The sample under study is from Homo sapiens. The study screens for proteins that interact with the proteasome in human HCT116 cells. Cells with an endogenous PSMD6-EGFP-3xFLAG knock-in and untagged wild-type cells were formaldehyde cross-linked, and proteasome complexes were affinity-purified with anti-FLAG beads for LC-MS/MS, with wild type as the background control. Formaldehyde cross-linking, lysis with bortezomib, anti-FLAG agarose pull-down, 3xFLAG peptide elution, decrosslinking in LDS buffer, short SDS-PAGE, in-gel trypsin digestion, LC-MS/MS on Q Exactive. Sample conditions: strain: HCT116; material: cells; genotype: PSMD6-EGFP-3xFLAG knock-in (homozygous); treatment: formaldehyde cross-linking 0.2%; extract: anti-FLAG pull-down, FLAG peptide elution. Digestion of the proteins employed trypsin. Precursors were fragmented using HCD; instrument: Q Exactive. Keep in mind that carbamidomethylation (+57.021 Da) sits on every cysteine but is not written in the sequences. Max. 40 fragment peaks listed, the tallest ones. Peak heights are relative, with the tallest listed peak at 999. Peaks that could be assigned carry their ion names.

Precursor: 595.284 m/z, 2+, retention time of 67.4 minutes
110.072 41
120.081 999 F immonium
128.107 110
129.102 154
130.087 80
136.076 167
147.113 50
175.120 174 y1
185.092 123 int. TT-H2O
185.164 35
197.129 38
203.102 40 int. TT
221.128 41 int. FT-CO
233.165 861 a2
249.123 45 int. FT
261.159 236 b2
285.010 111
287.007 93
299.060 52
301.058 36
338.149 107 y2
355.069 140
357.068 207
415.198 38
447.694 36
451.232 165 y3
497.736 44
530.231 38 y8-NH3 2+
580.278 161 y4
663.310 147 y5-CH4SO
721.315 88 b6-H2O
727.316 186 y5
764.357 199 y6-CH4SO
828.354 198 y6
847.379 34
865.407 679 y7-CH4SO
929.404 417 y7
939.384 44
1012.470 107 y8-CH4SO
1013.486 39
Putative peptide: LFTTM[Oxidation]ELM[Dioxidation]R
Certainty: 0.90
PTMs: oxidation on M5 and dioxidation on M8; Chemical formula: C50H84N12O17S2; Intensity explained: 76%; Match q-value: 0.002; Taxon: Homo sapiens; Precursor neutral mass: 1188.553 Da; Residues whose order the peaks leave open: L1-F2